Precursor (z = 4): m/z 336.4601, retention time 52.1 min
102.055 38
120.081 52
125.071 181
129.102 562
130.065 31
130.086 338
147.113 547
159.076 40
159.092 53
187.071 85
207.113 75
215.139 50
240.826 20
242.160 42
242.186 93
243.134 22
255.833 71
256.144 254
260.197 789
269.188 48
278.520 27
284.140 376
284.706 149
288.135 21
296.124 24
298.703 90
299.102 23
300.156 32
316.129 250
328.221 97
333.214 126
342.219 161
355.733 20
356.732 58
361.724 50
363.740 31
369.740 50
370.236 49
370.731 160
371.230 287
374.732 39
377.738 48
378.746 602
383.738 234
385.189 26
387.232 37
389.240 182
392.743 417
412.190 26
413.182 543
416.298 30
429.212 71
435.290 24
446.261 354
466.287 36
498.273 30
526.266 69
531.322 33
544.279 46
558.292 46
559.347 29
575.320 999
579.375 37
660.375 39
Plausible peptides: {"RRLGLSTLGELK": "almost certain"}
Modifications: none | Elemental formula: C58H107N19O17 | Theoretical neutral mass: 1341.8092 Da | Error: +1.5 ppm | Intensity explained: 46% | Cleavages seen: 8 of 11 | Species: Mus musculus
Labelled peaks:
y2 260.197
y1-H2O 129.102
y1 147.113
b7²⁺ 392.743
y4 446.261
y1-NH3 130.086
y3-H2O 371.230
b7-H2O²⁺ 383.738
y3 389.240
b6²⁺ 342.219
b6-H2O²⁺ 333.214
y2-H2O 242.186
b5²⁺ 298.703
b4²⁺ 242.160
E immonium 102.055
b5-NH3 579.375
b4-NH3 466.287
internal LGE 300.156
y5 559.347

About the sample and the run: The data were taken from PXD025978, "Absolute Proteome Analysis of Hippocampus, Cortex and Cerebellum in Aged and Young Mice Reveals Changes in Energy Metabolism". Organism of origin: Mus musculus. The protein sample was treated with trypsin for digestion. MS/MS on Q Exactive HF, fragmentation by HCD.